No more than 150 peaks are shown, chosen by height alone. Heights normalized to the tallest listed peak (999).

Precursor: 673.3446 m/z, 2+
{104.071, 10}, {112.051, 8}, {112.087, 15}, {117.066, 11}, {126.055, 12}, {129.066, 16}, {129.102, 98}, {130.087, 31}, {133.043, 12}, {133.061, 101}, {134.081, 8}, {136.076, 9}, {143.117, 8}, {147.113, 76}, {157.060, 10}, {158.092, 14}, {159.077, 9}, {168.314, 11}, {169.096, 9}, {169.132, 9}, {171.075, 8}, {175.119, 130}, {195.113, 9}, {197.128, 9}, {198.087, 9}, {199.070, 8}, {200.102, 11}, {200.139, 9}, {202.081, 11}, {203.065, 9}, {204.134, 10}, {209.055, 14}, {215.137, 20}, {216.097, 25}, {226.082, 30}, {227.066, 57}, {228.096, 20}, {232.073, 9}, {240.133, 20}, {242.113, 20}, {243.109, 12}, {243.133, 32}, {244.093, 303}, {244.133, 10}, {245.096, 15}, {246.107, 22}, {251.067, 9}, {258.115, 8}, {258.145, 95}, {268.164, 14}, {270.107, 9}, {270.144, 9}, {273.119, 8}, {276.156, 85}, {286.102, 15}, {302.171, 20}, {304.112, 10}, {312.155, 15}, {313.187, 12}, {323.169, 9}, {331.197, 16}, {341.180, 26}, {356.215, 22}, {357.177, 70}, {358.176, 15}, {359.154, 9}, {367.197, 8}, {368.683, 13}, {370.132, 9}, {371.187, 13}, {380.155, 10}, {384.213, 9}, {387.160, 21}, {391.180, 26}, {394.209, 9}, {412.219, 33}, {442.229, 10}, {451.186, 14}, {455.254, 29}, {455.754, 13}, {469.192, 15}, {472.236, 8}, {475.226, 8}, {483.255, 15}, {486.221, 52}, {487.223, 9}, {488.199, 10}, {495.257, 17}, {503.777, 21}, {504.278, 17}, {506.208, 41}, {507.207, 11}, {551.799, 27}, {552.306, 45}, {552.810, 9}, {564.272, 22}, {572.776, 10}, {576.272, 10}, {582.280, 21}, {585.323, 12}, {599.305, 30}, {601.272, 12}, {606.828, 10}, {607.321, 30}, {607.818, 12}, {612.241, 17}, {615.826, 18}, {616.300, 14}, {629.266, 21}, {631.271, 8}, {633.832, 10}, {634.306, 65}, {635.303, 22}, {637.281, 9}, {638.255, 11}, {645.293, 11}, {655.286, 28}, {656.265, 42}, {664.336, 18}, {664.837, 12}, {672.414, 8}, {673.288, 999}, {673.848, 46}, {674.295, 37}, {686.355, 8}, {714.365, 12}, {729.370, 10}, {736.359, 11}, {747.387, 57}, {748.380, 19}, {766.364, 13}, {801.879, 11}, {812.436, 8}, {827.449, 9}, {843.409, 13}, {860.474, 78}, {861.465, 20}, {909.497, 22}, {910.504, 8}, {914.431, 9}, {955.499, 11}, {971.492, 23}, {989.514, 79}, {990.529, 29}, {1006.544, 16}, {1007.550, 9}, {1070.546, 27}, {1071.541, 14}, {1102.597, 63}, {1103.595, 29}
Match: DQLELIKDDEK
Confidence: 99%
Alternative assignments: n/a
Modifications: none
Formula: C57H96N14O23
Theoretical neutral mass: 1344.6773 Da
Share of listed intensity explained: 40%
Backbone bonds with an ion: 10 of 10
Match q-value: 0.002
Neutral mass: 1344.675 Da
Termini: one end was not made by the enzyme
Ions assigned: 129.102 [y1-H2O], 130.087 [y1-NH3], 147.113 [y1], 215.137 [internal LE-CO], 216.097 [a2], 226.082 [b2-H2O], 227.066 [b2-NH3], 243.133 [internal LE], 244.093 [b2], 245.096 [b2 isotope], 258.145 [y2-H2O], 276.156 [y2], 357.177 [b3], 359.154 [internal KDD], 391.180 [y3], 469.192 [b4-NH3], 472.236 [internal IKDD], 486.221 [b4], 487.223 [b4 isotope], 488.199 [y4-H2O], 495.257 [y8++], 506.208 [y4], 507.207 [y4 isotope], 551.799 [y9++], 582.280 [b5-NH3], 599.305 [b5], 606.828 [y10-H2O++], 607.321 [y10-NH3++], 607.818 [y10-NH3++ isotope], 615.826 [y10++], 616.300 [y5-H2O], 634.306 [y5], 664.336 [precursor-H2O++], 664.837 [precursor-H2O++ isotope], 729.370 [y6-H2O], 747.387 [y6], 860.474 [y7], 955.499 [b8], 971.492 [y8-H2O], 989.514 [y8], 1070.546 [b9], 1071.541 [b9 isotope], 1102.597 [y9], 1103.595 [y9 isotope]

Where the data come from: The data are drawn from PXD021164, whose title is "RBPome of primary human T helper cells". In terms of species, the sample is from Homo sapiens. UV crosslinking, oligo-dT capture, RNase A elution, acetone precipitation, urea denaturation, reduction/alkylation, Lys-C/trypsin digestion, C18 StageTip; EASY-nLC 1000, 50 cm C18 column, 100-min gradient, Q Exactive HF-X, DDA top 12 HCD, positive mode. Protease used: trypsin. Fragmentation technique: HCD.